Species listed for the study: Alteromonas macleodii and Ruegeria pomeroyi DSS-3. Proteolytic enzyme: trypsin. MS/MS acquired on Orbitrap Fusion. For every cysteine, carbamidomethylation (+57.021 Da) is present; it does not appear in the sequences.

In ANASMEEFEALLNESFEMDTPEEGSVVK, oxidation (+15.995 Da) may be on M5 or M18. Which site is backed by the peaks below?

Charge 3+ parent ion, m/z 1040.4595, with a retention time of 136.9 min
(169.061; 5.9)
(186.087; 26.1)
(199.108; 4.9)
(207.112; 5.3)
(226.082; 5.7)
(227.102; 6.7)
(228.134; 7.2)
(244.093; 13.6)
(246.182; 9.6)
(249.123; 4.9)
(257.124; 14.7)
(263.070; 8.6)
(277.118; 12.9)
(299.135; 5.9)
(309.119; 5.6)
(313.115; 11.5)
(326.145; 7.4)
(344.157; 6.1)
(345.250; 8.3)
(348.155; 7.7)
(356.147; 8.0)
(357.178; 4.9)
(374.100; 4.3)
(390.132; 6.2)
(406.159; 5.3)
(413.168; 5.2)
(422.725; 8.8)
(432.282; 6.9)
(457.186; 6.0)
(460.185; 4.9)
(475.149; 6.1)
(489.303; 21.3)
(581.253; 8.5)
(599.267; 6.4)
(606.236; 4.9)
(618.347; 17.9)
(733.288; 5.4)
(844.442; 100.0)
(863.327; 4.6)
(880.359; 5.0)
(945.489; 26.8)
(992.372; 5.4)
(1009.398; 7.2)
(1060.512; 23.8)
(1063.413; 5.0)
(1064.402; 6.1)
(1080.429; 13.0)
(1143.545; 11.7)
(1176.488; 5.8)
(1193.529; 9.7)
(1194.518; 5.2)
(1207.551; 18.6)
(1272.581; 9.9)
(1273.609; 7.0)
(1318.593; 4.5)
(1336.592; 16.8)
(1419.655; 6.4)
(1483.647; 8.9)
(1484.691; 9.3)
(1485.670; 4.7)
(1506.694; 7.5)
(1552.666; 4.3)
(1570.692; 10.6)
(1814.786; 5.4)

The peptide is ANASMEEFEALLNESFEM[+15.9949]DTPEEGSVVK; the site is M18. There is a fit between b10 at 1080.429, y11 at 1207.551 and y12 at 1336.592 and M18, and none between b10 at 1080.429, y11 at 1207.551 and y12 at 1336.592 and M5.

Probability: 0.99
Explained peaks: 169.061 = b2-17, 186.087 = b2, 199.108 = internal-TP, 226.082 = internal-NE-18, 227.102 = internal-PE, 228.134 = internal-LN, 244.093 = internal-NE, 246.182 = y2, 249.123 = internal-EF-28, 257.124 = b3, 263.070 = internal-M[+15.9949]D, 277.118 = internal-EF, 326.145 = b4-18, 344.157 = b4, 345.250 = y3, 348.155 = internal-FEA, 356.147 = internal-PEE, 357.178 = internal-LNE, 390.132 = internal-MEE, 406.159 = internal-EEF, 413.168 = internal-PEEG, 422.725 = y8^2, 432.282 = y4, 457.186 = b5-18, 489.303 = y5, 599.267 = internal-PEEGSV, 618.347 = y6, 733.288 = b7, 844.442 = y8, 863.327 = b8-17, 880.359 = b8, 945.489 = y9, 992.372 = b9-17, 1009.398 = b9, 1060.512 = y10, 1063.413 = b10-17, 1080.429 = b10, 1176.488 = b11-17, 1207.551 = y11, 1318.593 = y12-18, 1336.592 = y12, 1506.694 = y14-64, 1570.692 = y14